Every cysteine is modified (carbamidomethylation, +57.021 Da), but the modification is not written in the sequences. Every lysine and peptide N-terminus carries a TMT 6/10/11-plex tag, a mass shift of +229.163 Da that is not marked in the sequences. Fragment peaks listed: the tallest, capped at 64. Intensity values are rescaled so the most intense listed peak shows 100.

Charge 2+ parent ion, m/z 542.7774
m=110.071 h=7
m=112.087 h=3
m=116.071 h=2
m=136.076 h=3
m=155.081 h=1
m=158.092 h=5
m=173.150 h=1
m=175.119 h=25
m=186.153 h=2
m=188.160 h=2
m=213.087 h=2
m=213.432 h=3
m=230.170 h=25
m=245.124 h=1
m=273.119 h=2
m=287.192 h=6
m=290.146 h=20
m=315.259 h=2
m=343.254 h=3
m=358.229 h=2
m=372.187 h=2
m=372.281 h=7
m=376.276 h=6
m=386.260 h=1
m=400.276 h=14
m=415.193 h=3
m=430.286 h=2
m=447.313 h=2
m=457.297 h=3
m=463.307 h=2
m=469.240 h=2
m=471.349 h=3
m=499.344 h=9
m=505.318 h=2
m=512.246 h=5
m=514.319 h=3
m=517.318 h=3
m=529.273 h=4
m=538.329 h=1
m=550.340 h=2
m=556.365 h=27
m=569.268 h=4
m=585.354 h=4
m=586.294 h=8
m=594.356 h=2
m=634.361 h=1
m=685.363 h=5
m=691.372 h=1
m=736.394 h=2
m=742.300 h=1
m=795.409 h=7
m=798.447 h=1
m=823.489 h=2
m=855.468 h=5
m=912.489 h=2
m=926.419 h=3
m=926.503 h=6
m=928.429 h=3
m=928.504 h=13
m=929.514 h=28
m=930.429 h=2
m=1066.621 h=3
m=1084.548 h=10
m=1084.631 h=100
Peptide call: ISSYDDR (confidence 0.95)
Modified residues: only the fixed ones
Formula: C43[13C]4H74N11[15N]O17
Cleavages seen: 5 of 6
Precursor neutral mass: 1083.540 Da
Fragment matches: 112.087 (Imm-R-NH3), 136.076 (Imm-Y), 158.092 (y1-NH3), 175.119 (y1), 230.170 (tag ion), 273.119 (y2-NH3), 290.146 (y2), 315.259 (a1), 343.254 (b1), 430.286 (b2), 517.318 (b3), 742.300 (y6), 795.409 (b5), 1084.548 (parent)

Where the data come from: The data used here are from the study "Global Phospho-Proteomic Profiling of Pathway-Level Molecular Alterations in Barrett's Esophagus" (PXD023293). Organism(s): Homo sapiens. Sample details: material: esophageal biopsy; multiplexed: Barrett's esophagus, paired adjacent normal and non-Barrett's control biopsies. The protease here was trypsin. Acquired on Q Exactive HF-X. Processing: isotope clusters collapsed and converted to charge 1; other peaks left as measured.